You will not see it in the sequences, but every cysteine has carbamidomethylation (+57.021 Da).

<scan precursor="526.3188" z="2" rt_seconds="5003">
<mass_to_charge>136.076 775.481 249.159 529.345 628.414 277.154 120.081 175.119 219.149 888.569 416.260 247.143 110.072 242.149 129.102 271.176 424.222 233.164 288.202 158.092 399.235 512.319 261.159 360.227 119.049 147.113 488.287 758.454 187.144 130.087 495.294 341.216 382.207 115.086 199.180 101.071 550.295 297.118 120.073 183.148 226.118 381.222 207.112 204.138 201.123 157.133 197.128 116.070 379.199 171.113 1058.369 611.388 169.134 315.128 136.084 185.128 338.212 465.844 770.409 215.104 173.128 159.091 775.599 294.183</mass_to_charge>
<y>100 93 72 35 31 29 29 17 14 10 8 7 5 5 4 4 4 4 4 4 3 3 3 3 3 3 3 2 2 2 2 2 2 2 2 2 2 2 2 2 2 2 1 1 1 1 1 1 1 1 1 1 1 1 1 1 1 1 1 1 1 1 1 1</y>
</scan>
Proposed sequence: YLFVLQLR, 0.99
PTMs: none | Formula: C52H82N12O11 | Theoretical neutral mass: 1050.6226 Da | Backbone bonds with an ion: 7 of 7 | Protein match: Band 4.1-like protein 4B (EPB41L4B, Q9H329) | Protein positions: 179-186 | Observed mass: 1050.623 Da
Annotated peaks:
101.071: immonium Q
120.081: immonium F
136.076: immonium Y
158.092: y_1-NH3
175.119: y_1
219.149: internal FV-CO
233.164: internal LF-CO
242.149: internal LQ
247.143: internal FV
249.159: a_2
261.159: internal LF
271.176: y_2-NH3
277.154: b_2
288.202: y_2
341.216: internal VLQ
360.227: internal LFV
399.235: y_3-NH3
416.260: y_3
424.222: b_3
488.287: internal FVLQ
512.319: y_4-NH3
529.345: y_4
611.388: y_5-NH3
628.414: y_5
758.454: y_6-NH3
775.481: y_6
888.569: y_7

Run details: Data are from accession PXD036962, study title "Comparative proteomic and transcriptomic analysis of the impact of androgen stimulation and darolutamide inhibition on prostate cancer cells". The analysed material came from Homo sapiens. Experimental condition: strain: VCaP; material: prostate cancer cell line. Cleaved with trypsin. Instrument: Q Exactive Plus; fragmentation: HCD.